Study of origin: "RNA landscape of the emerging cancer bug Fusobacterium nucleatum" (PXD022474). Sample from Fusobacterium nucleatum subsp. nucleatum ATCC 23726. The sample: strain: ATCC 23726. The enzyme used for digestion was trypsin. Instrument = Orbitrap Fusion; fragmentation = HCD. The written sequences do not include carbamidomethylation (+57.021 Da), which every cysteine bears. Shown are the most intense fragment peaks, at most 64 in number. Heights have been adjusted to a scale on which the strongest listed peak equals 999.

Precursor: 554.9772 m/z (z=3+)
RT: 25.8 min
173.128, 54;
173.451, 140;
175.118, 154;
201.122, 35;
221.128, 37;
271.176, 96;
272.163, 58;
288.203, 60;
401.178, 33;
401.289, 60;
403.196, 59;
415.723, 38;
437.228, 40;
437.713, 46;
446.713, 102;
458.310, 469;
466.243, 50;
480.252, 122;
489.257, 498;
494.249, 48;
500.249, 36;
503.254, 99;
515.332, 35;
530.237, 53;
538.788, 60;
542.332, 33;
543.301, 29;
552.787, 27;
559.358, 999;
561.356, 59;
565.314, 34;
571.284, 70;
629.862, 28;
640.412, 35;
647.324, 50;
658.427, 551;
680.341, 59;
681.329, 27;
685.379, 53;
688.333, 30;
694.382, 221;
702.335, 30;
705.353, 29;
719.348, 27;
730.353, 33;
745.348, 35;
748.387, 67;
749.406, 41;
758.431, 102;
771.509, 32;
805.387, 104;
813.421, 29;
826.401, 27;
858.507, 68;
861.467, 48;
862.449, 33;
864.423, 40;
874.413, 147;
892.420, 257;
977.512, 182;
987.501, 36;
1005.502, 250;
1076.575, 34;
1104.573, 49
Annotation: y5 = 559.358, y6 = 658.427, y4 = 458.310, b7 = 892.420, b8 = 1005.502, y12 2+ = 694.382, a8 = 977.512, y1 = 175.118, b7-H2O = 874.413, b6 = 805.387, y13 2+ = 758.431, b7 2+ = 446.713, b8 2+ = 503.254, y2-NH3 = 271.176, y3 = 401.289, y2 = 288.203, b6 2+ = 403.196, internal TGI = 272.163, internal SI-CO = 173.128, y12-H2O 2+ = 685.379, b9 = 1104.573, b8-H2O 2+ = 494.249, a7 = 864.423, b8-H2O = 987.501, internal SI = 201.122, y6-H2O = 640.412, a9 = 1076.575, y5-NH3 = 542.332, internal RED = 401.178, y7 = 771.509, b4-H2O = 543.301, y11 2+ = 629.862, b9 2+ = 552.787
Sequences that fit:
1) FKEREDSIVTGIIR [confident, 99%]
Modifications: none
Backbone bonds with an ion: 11 of 13
Protein match: Transcription termination/antitermination protein NusA (nusA, D5RDJ3)
Residues: 136-149
Organism: Fusobacterium nucleatum
Observed mass: 1661.910 Da